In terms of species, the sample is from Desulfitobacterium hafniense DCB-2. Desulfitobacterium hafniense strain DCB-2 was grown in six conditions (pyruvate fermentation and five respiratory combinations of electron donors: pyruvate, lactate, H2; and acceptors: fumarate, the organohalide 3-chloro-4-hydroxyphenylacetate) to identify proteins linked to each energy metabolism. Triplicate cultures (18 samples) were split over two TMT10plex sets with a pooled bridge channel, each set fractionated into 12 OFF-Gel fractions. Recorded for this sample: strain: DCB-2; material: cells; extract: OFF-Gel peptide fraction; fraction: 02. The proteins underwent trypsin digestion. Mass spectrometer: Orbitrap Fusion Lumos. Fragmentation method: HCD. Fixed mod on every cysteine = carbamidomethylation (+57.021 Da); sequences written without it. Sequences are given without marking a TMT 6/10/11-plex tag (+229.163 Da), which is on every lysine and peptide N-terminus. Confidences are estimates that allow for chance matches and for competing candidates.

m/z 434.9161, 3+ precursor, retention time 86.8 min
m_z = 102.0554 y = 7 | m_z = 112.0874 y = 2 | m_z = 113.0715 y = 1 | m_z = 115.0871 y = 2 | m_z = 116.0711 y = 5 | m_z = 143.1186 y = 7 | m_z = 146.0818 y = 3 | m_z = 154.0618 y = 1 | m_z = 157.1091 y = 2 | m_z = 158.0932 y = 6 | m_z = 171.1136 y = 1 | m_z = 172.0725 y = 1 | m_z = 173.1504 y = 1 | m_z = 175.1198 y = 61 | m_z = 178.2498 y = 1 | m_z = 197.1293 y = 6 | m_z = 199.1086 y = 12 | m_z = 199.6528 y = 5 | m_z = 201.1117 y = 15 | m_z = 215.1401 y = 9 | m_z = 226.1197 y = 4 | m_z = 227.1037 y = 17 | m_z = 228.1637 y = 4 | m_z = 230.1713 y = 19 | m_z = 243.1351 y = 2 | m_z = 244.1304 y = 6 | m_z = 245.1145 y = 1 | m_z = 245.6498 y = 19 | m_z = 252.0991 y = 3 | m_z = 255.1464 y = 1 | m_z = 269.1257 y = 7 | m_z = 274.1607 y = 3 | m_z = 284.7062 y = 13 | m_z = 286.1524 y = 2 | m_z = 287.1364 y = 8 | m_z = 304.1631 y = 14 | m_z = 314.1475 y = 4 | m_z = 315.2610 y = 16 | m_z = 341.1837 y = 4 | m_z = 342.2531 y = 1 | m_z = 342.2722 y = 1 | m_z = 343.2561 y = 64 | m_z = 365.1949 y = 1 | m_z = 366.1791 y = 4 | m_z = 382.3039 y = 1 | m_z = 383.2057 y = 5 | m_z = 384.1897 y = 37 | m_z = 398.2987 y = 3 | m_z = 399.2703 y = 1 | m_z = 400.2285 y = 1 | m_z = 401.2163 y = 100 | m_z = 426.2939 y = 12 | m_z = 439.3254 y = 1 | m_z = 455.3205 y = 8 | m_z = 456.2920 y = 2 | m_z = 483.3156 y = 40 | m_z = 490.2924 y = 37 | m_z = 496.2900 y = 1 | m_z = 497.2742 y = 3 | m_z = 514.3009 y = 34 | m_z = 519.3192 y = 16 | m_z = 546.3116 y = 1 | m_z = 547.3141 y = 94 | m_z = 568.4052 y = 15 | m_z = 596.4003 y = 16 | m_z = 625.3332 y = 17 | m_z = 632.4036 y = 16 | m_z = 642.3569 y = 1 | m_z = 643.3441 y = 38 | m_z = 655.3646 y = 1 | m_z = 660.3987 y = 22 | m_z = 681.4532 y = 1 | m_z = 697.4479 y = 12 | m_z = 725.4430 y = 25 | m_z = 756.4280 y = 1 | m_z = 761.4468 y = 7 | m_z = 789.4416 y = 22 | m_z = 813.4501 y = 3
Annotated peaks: 175.1198 = y1 +R | 304.1631 = y2 +E | 401.2163 = y3 +P | 201.1117 = y3++ | 514.3009 = y4 +I | 643.3441 = y5 +E | 756.4280 = y6 +L | 813.4501 = y7 +G | 343.2561 = b1 +L | 490.2924 = b2 +M(ox) | 547.3141 = b3 +G | 660.3987 = b4 +L | 789.4416 = b5 +E | 157.1091 = y1-H2O | 158.0932 = y1-NH3 | 286.1524 = y2-H2O | 287.1364 = y2-NH3 | 383.2057 = y3-H2O | 384.1897 = y3-NH3 | 496.2900 = y4-H2O | 497.2742 = y4-NH3 | 625.3332 = y5-H2O | 426.2939 = b2-CH4SO | 483.3156 = b3-CH4SO | 596.4003 = b4-CH4SO | 725.4430 = b5-CH4SO | 315.2610 = a1 | 519.3192 = a3 | 632.4036 = a4 | 761.4468 = a5 | 143.1186 = internal GL-CO | 171.1136 = internal GL | 199.1086 = internal PE-CO | 215.1401 = internal LE-CO | 227.1037 = internal PE | 243.1351 = internal LE | 102.0554 = immonium E | 112.0874 = immonium R-NH3 | 230.1713 = tag ion
Interpretation: LM(ox)GLEIPER (confidence 0.99)
Mods: oxidation on M2; Molecular formula: C54[13C]4H100N13[15N]O17S; Mass error: +3.7 ppm; Intensity explained: 84%; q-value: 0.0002; Protein match: NADH-quinone oxidoreductase subunit D (nuoD, Q24UB8); Protein's organism: Desulfitobacterium hafniense; Measured neutral mass: 1301.726 Da